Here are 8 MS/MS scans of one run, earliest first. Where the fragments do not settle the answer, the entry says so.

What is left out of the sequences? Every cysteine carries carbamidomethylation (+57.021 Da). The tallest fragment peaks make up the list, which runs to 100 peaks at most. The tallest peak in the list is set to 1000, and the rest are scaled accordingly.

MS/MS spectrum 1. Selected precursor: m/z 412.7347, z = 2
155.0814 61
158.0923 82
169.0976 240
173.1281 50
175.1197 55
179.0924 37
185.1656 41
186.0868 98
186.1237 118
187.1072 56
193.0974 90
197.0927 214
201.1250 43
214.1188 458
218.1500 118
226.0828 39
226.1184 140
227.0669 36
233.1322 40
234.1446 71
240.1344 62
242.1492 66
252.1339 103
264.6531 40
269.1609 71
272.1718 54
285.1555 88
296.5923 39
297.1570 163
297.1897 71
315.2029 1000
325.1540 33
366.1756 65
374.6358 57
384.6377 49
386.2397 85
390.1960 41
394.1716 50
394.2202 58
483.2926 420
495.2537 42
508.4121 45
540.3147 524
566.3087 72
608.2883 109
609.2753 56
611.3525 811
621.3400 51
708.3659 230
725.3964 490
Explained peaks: 315.2029 y3; 611.3525 y7; 540.3147 y6; 725.3964 y8; 214.1188 b2; 483.2926 y5; 169.0976 PA internal; 708.3659 y8-NH3; 197.0927 b2-NH3; 297.1570 AGPA internal; 226.1184 AGP internal; 186.1237 a2; 218.1500 y2; 186.0868 NA internal; 285.1555 b3; 386.2397 y4; 158.0923 NA-CO internal; 297.1897 y3-H2O; 242.1492 y5(2+); 240.1344 APA internal; 155.0814 GP internal; 201.1250 y2-NH3; 325.1540 b4-NH3
Call: VNAGPAPAK (99%)
Formula: C36H61N11O11; Intensity explained: 79%; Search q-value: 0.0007; Order not fixed by the main ion series: A8-K9

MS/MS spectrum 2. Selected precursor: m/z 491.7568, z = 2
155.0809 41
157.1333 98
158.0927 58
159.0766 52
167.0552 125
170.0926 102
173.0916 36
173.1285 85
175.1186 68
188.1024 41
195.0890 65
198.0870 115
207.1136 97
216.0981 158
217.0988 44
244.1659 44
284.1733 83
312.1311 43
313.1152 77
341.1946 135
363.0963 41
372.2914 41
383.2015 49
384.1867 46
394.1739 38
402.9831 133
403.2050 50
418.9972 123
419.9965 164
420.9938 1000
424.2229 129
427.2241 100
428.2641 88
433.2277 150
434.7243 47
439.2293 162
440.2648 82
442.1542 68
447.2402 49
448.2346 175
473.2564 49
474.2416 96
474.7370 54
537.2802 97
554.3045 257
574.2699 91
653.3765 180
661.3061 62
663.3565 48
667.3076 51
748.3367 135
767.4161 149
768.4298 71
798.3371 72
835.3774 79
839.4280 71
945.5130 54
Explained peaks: 554.3045 y5; 653.3765 y6; 216.0981 b3; 767.4161 y7; 341.1946 y3; 198.0870 b3-H2O; 537.2802 y5-NH3; 284.1733 y2; 440.2648 y4; 313.1152 b4-NH3; 217.0988 b3 13C; 312.1311 b4-H2O; 188.1024 a3
Call: GGTNVNVGHK (99%)
Formula: C40H67N15O14; Intensity explained: 25%; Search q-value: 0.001; Order not fixed by the main ion series: G1-T3, H9-K10
Likely also present: FSSSGGGGGGGR, 2+, precursor 491.72. Ions: 175.1186 y1; 403.2050 y5; 574.2699 y8; 661.3061 y9; 748.3367 y10

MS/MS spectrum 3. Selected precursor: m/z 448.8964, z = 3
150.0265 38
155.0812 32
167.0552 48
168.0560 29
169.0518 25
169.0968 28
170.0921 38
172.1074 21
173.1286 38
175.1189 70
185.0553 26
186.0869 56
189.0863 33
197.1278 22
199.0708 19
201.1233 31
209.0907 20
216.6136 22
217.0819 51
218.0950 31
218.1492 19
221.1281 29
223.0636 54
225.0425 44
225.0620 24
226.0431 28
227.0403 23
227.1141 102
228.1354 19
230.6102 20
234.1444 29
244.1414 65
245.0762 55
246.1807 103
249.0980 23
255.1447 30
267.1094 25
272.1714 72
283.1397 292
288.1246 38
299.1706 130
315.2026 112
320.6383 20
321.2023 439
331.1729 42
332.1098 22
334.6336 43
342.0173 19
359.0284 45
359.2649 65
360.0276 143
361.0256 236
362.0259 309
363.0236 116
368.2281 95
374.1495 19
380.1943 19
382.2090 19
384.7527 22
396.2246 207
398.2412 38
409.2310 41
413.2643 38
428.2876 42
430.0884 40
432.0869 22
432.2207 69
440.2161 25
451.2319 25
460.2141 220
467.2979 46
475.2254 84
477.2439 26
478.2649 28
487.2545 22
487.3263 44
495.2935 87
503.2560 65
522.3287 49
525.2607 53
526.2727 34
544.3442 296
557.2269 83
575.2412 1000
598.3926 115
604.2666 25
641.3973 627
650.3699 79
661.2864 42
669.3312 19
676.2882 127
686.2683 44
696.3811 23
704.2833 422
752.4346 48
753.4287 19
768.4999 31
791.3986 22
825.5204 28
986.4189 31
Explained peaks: 575.2412 b5; 641.3973 y6; 321.2023 y6(2+); 704.2833 b6; 544.3442 y5; 283.1397 PGQ internal; 460.2141 b4; 396.2246 PGQI internal; 299.1706 GQI internal; 676.2882 a6; 246.1807 y2; 227.1141 b2-NH3; 495.2935 PGQIV internal; 557.2269 b5-H2O; 432.2207 a4; 244.1414 b2; 359.2649 y3; 186.0869 GQ internal; 245.0762 ED internal; 217.0819 SE internal; 752.4346 y7-H2O; 686.2683 b6-H2O; 487.3263 y4; 331.1729 b3; 288.1246 b5(2+); 398.2412 GQIV internal; 189.0863 SE-CO internal; 155.0812 PG internal; 986.4189 b9; 332.1098 SED internal; 230.6102 b4(2+); 199.0708 SE-H2O internal
Call: SRSEDEPGQIVK (99%)
Formula: C55H93N17O22; Intensity explained: 61%; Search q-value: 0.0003; Order not fixed by the main ion series: S1-R2, V11-K12

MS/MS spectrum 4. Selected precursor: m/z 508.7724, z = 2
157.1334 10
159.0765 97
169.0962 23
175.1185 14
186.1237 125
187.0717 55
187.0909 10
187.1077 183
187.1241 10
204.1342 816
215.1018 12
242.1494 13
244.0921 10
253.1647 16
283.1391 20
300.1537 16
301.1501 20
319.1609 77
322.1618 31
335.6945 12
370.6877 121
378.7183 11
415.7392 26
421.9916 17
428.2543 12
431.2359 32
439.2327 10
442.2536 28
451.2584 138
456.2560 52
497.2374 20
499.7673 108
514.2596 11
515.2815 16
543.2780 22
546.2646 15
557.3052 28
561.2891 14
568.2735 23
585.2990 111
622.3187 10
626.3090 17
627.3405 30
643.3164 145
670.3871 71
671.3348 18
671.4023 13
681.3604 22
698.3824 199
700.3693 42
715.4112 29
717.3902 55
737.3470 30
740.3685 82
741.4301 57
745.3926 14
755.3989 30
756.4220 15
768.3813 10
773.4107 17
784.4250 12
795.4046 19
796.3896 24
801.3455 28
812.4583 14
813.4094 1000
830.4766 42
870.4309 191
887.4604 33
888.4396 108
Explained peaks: 813.4094 b7; 204.1342 y2; 698.3824 b6; 870.4309 b8; 187.1077 y2-NH3; 451.2584 y8(2+); 186.1237 y2-H2O; 585.2990 b5; 499.7673 prec-H2O(2+); 159.0765 a2; 319.1609 y3; 670.3871 a6; 717.3902 y6; 187.0717 b2; 456.2560 b4; 830.4766 y7; 442.2536 y8-H2O(2+); 557.3052 a5; 415.7392 y7(2+); 796.3896 b7-NH3; 568.2735 b5-NH3; 543.2780 y5-H2O; 681.3604 b6-NH3; 301.1501 y3-H2O; 795.4046 b7-H2O; 300.1537 b3; 812.4583 y7-H2O; 561.2891 y5; 514.2596 REID internal; 439.2327 b4-NH3
Call: DAIREIDGK (50%) or DAIRELDGK (50%)
These differ only by I and L, which have the same mass.

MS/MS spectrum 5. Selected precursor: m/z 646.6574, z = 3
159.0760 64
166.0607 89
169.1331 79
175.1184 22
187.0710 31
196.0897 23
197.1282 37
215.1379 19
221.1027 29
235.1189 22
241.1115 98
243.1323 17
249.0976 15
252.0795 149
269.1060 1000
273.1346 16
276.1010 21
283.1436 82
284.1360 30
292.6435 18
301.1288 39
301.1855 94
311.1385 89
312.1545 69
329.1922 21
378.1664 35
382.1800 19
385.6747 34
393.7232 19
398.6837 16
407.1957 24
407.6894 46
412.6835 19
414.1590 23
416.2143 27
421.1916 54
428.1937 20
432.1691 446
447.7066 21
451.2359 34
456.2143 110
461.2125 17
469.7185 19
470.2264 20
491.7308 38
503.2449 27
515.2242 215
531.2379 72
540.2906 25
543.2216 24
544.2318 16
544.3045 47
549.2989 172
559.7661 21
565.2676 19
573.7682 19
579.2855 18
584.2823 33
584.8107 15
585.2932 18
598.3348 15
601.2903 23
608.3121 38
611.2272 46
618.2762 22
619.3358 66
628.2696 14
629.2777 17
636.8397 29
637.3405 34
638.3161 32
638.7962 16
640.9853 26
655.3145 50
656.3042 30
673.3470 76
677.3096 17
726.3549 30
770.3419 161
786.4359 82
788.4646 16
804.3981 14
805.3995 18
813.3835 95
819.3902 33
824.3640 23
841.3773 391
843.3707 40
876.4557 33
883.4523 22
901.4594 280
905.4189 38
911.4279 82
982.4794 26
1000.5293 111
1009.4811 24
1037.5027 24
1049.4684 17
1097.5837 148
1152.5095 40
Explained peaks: 841.3773 b8; 901.4594 y8; 549.2989 y10(2+); 770.3419 b7; 1097.5837 y10; 1000.5293 y9; 813.3835 a8; 301.1855 y3; 786.4359 y7; 673.3470 y6; 312.1545 PVD internal; 159.0760 a2; 421.1916 b8(2+); 655.3145 PRTDNA internal; 544.3045 y5; 1152.5095 b11; 608.3121 y17(3+); 385.6747 b7(2+); 451.2359 y8(2+); 876.4557 y16(2+); 819.3902 b15(2+); 187.0710 b2; 656.3042 b6; 416.2143 y4; 640.9853 prec-NH3(3+); 540.2906 y10-H2O(2+); 1037.5027 b10; 824.3640 b8-NH3; 883.4523 y8-H2O; 469.7185 b9(2+); 412.6835 b8-NH3(2+); 393.7232 y7(2+); 461.2125 b9-NH3(2+); 584.8107 y11(2+)
Call: DAPRTDNAPVDLEKDGPK (99%)
Formula: C81H132N24O31; Intensity explained: 38%; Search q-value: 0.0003; Order not fixed by the main ion series: P3-D6, G16-K18

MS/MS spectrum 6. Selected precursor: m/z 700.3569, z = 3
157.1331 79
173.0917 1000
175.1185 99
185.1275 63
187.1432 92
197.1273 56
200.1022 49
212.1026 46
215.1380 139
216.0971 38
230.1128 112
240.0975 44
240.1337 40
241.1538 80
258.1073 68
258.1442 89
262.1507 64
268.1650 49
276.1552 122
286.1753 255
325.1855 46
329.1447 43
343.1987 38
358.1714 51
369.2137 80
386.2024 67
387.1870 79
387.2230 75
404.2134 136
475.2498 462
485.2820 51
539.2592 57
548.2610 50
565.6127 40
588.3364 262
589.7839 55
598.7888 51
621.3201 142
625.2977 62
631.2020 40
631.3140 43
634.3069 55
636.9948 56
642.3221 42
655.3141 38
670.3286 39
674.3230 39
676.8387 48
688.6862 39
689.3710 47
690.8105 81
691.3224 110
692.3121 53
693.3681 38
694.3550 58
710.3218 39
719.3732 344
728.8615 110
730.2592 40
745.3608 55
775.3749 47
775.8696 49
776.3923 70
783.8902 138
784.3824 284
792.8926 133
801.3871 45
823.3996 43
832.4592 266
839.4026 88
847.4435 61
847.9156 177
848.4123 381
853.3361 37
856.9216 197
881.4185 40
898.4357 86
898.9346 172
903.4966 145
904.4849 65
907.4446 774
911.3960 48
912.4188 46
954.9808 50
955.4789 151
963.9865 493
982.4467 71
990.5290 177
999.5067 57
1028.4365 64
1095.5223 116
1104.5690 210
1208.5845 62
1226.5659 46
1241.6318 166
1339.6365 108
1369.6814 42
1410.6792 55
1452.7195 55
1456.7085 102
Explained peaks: 173.0917 b2; 907.4446 y16(2+); 963.9865 y17(2+); 475.2498 y4; 719.3732 y6; 784.3824 y14-NH3(2+); 832.4592 y7; 588.3364 y5; 286.1753 b3; 1104.5690 y10; 856.9216 y15(2+); 847.9156 y15-H2O(2+); 990.5290 y9; 898.9346 y16-NH3(2+); 1241.6318 y11; 955.4789 y17-NH3(2+); 903.4966 y8; 621.3201 y11(2+); 215.1380 LT internal; 783.8902 y14-H2O(2+); 404.2134 y3; 792.8926 y14(2+); 276.1552 y2; 230.1128 TQ internal; 728.8615 y13(2+); 1456.7085 y13; 187.1432 LT-CO internal; 258.1442 y2-H2O; 898.4357 y16-H2O(2+); 369.2137 b4-H2O; 387.1870 y3-NH3; 157.1331 AL-CO internal; 387.2230 b4; 258.1073 QE internal; 386.2024 y3-H2O; 185.1275 AL internal; 625.2977 b12-H2O(2+); 694.3550 prec-H2O(3+); 999.5067 y18(2+); 197.1273 LT-H2O internal; 634.3069 b12(2+); 589.7839 b11-H2O(2+); 358.1714 TQQ internal; 598.7888 b11(2+); 954.9808 y17-H2O(2+); 268.1650 b3-H2O; 200.1022 AQ internal; 676.8387 y12-NH3(2+); 325.1855 LTQ-H2O internal; 212.1026 TQ-H2O internal; 240.0975 QE-H2O internal; 329.1447 AQE internal; 1369.6814 y12; 343.1987 LTQ internal; 216.0971 QS internal
Call: TALTQQSQHNSALMIAQEK (99%)
Formula: C87H147N27O31S; Intensity explained: 74%; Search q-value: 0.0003; Order not fixed by the main ion series: E18-K19

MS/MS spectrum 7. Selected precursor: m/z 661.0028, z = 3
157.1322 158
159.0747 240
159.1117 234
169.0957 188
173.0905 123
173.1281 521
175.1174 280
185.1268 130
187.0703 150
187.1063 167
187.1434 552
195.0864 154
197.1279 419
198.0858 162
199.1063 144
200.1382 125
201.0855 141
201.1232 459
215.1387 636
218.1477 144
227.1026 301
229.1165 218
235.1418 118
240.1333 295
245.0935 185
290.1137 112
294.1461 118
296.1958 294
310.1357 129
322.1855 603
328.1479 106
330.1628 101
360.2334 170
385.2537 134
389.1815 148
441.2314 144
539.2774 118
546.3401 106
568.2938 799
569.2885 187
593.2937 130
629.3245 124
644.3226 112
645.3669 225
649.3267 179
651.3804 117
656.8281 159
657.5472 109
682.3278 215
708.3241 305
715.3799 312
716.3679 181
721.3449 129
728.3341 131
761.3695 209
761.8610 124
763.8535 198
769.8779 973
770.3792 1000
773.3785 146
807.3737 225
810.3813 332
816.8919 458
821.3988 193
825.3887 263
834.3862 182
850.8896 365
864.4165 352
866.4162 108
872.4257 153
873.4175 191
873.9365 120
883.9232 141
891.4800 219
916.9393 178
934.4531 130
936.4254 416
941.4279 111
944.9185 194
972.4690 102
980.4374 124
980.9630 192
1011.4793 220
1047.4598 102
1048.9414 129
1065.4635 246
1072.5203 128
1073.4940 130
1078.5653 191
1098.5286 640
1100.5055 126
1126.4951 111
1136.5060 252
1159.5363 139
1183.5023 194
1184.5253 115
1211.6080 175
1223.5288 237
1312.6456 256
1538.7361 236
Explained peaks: 770.3792 b7; 769.8779 y13(2+); 1098.5286 y9; 215.1387 b2; 187.1434 a2; 197.1279 b2-H2O; 864.4165 y7; 296.1958 b3-H2O; 825.3887 y14-H2O(2+); 1312.6456 y11; 1538.7361 y13; 1011.4793 y8; 761.3695 y13-NH3(2+); 834.3862 y14(2+); 649.3267 y5; 1211.6080 y10; 656.8281 y11(2+); 441.2314 PETL internal; 883.9232 y15(2+); 934.4531 y16(2+); 310.1357 PET-H2O internal; 721.3449 y12(2+); 328.1479 PET internal; 330.1628 TVE internal
Call: ITVEPETLSFSQMNEKK (99%)
Formula: C86H141N21O30S; Intensity explained: 33%; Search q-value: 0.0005; Order not fixed by the main ion series: S11-Q12, M13-K17

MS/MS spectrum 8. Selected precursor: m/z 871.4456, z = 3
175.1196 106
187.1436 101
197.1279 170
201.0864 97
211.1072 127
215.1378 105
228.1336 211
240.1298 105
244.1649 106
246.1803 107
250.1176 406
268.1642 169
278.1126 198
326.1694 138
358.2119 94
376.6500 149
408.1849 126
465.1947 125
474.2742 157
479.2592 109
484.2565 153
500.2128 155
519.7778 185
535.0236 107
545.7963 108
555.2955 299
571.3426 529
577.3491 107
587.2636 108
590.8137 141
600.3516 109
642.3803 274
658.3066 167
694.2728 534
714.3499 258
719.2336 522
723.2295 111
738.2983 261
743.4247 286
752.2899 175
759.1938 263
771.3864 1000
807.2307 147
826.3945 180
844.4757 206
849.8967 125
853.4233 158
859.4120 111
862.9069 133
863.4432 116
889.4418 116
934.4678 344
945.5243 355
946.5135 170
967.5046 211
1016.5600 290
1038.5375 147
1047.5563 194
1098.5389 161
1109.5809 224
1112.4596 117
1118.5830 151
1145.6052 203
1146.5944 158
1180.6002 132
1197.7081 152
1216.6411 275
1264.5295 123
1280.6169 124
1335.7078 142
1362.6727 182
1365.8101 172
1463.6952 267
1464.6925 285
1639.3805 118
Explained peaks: 771.3864 b7; 571.3426 y5; 945.5243 y9; 555.2955 b11(2+); 1016.5600 y10; 743.4247 y7; 1216.6411 y12; 642.3803 y6; 1109.5809 b11; 967.5046 b9; 844.4757 y8; 1145.6052 y11; 519.7778 b10(2+); 268.1642 PVA internal; 658.3066 b6; 484.2565 b9(2+); 1038.5375 b10; 590.8137 b12(2+); 326.1694 PVE internal; 587.2636 b5; 246.1803 y2; 240.1298 b2-H2O
Call: KEEEAAIPVAAASEAEATTTAPVEVK (99%)
Formula: C112H186N28O43; Intensity explained: 38%; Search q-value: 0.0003; Order not fixed by the main ion series: K1-A5, P8-V9, S13-E14, P22-E24, V25-K26

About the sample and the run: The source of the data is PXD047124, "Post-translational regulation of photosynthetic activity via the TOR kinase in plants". The sample analysed here came from Nicotiana benthamiana. The sample: material: leaf. Enzymatic digestion was performed using trypsin. Mass spectrometer Q Exactive, fragmentation HCD.